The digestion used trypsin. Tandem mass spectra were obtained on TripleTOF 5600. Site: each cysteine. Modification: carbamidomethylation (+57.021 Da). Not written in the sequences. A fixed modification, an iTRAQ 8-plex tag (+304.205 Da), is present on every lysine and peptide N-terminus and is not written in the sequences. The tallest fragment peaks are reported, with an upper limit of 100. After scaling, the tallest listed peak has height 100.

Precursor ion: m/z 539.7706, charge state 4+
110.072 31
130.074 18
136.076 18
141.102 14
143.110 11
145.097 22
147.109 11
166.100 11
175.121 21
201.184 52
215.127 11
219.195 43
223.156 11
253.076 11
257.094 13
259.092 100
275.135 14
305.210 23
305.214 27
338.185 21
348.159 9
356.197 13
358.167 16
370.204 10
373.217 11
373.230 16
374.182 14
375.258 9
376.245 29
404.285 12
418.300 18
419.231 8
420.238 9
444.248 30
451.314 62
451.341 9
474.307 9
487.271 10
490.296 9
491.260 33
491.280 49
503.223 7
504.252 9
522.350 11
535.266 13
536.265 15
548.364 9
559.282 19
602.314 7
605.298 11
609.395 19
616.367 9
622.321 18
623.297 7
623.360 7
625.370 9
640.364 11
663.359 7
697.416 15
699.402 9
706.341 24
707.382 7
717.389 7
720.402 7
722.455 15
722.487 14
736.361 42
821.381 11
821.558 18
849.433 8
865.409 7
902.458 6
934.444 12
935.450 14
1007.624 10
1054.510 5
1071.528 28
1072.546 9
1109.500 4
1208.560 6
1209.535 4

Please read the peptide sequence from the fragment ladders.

The precursor, m/z 539.7706 with charge state 4+, has neutral mass 2155.053 Da.

The y ladder begins at 19.018 (water plus a proton) and is read from the C-terminus:
y1 175.121: +156.103 = R
y3 373.217: +198.096 = a gap consistent with P + T
y4 444.248: +71.031 = A
y5 559.282: +115.034 = D
y6 706.341: +147.059 = F
y7 821.381: +115.040 = D
y9 1071.528: +250.147 = a gap consistent with H + L/I
What remains between the final y ion and the whole peptide (MH+)? 1084.53 = unidentified residues

The b series is read from the N-terminus and starts from a proton (1.007):
b1 376.245: +375.238 = A with the terminal +304.21
b2 491.280: +115.035 = D
b3 622.321: +131.041 = M
b4 736.361: +114.040 = N
b5 849.433: +113.072 = L/I

Between the cleavages of b 849.433 and y 1071.528, by the precursor mass: 236.11 = unidentified residues

These singly charged ions give only part of the sequence: ADMNL[gap 236.11][gap 250.147]DFDA[gap 198.096]R. Read L as L or I.

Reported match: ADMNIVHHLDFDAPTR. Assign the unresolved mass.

VH accounts for the 236.11 gap (calc. 236.127).
HL accounts for the 250.147 gap (calc. 250.143).
PT accounts for the 198.096 gap (calc. 198.100).
Peptide mass: 2155.079 Da (calculated).

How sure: 99%
Peak identities: imm H = 110.072; y2-NH3++ = 130.074; y1 = 175.121; intact tag = 305.214; y3-NH3 = 356.197; y3 = 373.217; b1 = 376.245; y4 = 444.248; b2 = 491.280; prec-H2O++++ = 535.266; y9++ = 536.265; y5 = 559.282; b3 = 622.321; y6 = 706.341; b4 = 736.361; y7 = 821.381; b5 = 849.433; y9-NH3 = 1054.510; y9 = 1071.528; y10 = 1208.560